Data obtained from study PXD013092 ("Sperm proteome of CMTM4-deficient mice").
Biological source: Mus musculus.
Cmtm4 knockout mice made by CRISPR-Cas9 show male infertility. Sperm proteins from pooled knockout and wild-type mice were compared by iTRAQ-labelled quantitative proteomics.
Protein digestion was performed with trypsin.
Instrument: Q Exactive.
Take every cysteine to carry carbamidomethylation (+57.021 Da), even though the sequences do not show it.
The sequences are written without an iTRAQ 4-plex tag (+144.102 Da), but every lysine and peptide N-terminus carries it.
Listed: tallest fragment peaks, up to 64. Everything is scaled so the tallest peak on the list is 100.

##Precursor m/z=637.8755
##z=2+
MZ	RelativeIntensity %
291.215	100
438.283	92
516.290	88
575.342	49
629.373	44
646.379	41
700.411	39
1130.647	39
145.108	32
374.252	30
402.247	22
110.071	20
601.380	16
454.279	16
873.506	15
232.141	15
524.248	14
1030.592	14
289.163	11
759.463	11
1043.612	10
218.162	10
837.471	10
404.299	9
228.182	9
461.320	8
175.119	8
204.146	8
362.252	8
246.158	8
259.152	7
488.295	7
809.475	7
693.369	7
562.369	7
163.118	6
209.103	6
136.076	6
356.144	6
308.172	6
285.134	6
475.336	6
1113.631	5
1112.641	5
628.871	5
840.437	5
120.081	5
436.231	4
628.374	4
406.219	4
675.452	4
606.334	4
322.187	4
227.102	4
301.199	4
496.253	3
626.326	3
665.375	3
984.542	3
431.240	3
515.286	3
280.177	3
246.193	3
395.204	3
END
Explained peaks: 291.215 -> y1; 438.283 -> y2; 516.290 -> b4; 575.342 -> y3; 629.373 -> b5; 646.379 -> y4; 700.411 -> b6; 145.108 -> whole tag; 374.252 -> a3; 402.247 -> b3; 110.071 -> imm(H); 601.380 -> a5; 873.506 -> y6; 232.141 -> b1; 289.163 -> b2; 759.463 -> y5; 1043.612 -> y8; 837.471 -> b7; 204.146 -> a1; 488.295 -> a4; 809.475 -> a7; 209.103 -> int. AH; 285.134 -> int. HF; 628.871 -> parent-18^2; 120.081 -> imm(F); 436.231 -> int. NIAH; 322.187 -> int. IAH; 984.542 -> b8
Hits:
1. SGLNIAHFK | 99%
Modified residues: only the fixed ones
Matched intensity: 73%
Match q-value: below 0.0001
Protein: Lanosterol 14-alpha demethylase (Cyp51a1, Q8K0C4)
Protein positions: 161-169
Species: Mus musculus
Precursor neutral mass: 1273.736 Da
Residues whose order the peaks leave open: none